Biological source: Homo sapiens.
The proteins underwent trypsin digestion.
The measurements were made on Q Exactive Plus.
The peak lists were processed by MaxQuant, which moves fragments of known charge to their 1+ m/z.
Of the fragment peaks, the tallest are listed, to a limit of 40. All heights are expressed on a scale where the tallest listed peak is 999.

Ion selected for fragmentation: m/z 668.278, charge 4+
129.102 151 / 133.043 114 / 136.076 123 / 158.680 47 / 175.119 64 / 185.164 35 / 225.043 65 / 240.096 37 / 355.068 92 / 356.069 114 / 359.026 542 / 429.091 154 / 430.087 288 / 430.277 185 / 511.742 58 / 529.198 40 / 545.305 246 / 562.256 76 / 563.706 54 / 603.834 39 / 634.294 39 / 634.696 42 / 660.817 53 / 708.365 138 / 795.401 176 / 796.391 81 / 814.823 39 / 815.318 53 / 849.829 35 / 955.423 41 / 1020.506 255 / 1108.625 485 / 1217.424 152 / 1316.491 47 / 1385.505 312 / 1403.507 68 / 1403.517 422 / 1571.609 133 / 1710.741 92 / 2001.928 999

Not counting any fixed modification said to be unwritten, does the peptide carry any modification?
Yes, it has carbamidomethylation on C5, carbamidomethylation on C6, carbamidomethylation on C9 and carbamidomethylation on C16.

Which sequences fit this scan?
RHGQC(cam)C(cam)EEC(cam)VSPAGSC(cam)SYDGVVR
Confidence: 99%

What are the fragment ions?
133.043 (imm C(cam)), 136.076 (imm Y), 175.119 (y1+), 430.277 (y4+), 529.198 (b8++), 545.305 (y5+), 634.294 (y12++), 708.365 (y6+), 795.401 (y7+), 814.823 (b14++), 815.318 (b14++ isotope), 849.829 (b15-NH3++), 955.423 (y8+), 1217.424 (b9+), 1316.491 (b10+), 1385.505 (b11-H2O+), 1403.517 (b11+), 1571.609 (b13+)